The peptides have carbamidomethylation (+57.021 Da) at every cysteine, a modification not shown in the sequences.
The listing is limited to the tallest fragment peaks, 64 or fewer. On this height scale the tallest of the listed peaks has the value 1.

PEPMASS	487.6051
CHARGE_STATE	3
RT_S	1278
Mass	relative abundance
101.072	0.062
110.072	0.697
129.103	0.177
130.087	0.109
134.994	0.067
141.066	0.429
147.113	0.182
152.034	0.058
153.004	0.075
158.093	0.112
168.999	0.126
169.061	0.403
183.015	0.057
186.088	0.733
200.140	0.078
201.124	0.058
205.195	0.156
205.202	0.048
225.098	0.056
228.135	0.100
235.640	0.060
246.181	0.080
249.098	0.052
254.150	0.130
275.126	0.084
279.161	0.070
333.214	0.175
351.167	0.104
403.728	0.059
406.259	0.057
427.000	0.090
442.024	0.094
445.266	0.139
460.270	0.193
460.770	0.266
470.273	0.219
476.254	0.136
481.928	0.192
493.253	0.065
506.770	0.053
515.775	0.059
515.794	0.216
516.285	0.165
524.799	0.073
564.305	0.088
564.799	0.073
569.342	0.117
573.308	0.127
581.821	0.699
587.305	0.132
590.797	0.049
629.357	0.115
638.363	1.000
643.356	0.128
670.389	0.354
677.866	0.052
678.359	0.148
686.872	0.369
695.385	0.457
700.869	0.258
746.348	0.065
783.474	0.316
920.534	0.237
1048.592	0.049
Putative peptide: ANLNQHLTVHSVK (high)
Monoisotopic mass: 1459.7896 Da; Mass error: +2.7 ppm; Intensity explained: 72%; Bonds covered: 12 of 12; Organism: Homo sapiens; Residues the ladder does not order: none
Annotated peaks:
- y(11)²⁺, 638.363
- b(2), 186.088
- y(10)²⁺, 581.821
- imm(H), 110.072
- y(12)²⁺, 695.385
- b(2)-NH3, 169.061
- y(12)-NH3²⁺, 686.872
- y(6), 670.389
- y(7), 783.474
- y(8)²⁺, 460.770
- y(8), 920.534
- y(4), 470.273
- y(9)-H2O²⁺, 515.794
- precursor-NH3³⁺, 481.928
- y(1), 147.113
- y(1)-H2O, 129.103
- y(3), 333.214
- y(9)-NH3²⁺, 516.285
- y(10)-NH3²⁺, 573.308
- y(5), 569.342
- y(11)-H2O²⁺, 629.357
- a(2), 158.093
- y(1)-NH3, 130.087
- int(NL), 228.135
- y(2), 246.181
- int(NL-CO), 200.140
- y(9)²⁺, 524.799
- b(10)²⁺, 564.799
- int(LNQH), 493.253
- imm(Q), 101.072
- y(4)²⁺, 235.640
- int(TV), 201.124
- int(HS), 225.098
- y(9), 1048.592

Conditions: Sample: Homo sapiens. Recorded for this sample: strain: U2OS; material: cells; method: Q Exactive HF; fraction: F4. The peptides come from proteins digested with trypsin. Tandem mass spectra were obtained by HCD.